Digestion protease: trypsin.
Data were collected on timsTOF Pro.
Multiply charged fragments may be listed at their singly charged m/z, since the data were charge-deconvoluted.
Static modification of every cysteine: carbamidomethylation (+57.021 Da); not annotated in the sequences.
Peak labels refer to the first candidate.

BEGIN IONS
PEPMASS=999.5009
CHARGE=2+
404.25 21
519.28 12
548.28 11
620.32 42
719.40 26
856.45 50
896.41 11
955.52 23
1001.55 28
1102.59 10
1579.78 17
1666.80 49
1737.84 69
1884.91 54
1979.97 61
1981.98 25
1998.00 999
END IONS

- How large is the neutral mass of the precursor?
  1996.987 Da; that is (m/z − 1.00728) times 2.

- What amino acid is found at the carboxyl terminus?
  Lysine, symbol K.

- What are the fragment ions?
  404.25 y4, 519.28 y5, 548.28 b5-18, 620.32 y6, 719.40 y7, 856.45 y8, 896.41 b8, 955.52 y9, 1102.59 y10, 1579.78 y14, 1666.80 y15, 1737.84 y16, 1884.91 y17, 1998.00 p

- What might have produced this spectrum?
  IFASFNDTFVHVTDLSGK
Confidence: 0.99
Not ruled out: none close

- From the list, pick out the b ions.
  b8.

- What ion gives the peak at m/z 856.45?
  What appears at m/z 856.45 is y8, namely the last 8 residues (HVTDLSGK), charge 1+.